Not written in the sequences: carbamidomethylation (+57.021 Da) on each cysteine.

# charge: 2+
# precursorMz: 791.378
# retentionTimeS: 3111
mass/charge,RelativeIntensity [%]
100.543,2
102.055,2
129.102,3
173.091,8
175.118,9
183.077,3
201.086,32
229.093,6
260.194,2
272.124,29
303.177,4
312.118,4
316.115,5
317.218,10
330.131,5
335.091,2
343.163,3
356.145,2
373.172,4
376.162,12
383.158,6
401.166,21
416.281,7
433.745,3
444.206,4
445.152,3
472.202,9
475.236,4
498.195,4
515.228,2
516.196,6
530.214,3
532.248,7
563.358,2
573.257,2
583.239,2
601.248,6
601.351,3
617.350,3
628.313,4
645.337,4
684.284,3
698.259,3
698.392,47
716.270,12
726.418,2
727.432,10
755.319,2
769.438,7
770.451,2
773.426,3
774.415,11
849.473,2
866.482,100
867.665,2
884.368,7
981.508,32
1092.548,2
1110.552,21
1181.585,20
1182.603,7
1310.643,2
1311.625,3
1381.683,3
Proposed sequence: AEAEAEDPAPGQLQR 99%
Bonds covered: 10 of 14
Observed mass: 1580.741 Da
Residues the ladder does not order: A1-E2, P10-L13
Labelled peaks:
y1	175.118
y2	303.177
y6	698.392
y7	769.438
y8	866.482
y8^2+	433.745
y9	981.508
y10	1110.552
y11	1181.585
y12	1310.643
b2	201.086
b3	272.124
b4	401.166
b5	472.202
b6	601.248
b7	716.270
b9	884.368
y10-18	1092.548
b2-18	183.077
b4-18	383.158
b6-18	583.239
b7-18	698.259
a2	173.091
a4	373.172
a5	444.206
EAE-18 internal	312.118
AED internal	316.115
EAE internal	330.131
EAED internal	445.152
immonium E	102.055

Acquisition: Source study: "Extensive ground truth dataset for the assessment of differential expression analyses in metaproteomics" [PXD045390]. The protein sample was treated with trypsin for digestion. Fragment spectra were generated by HCD and measured on Orbitrap Exploris 480.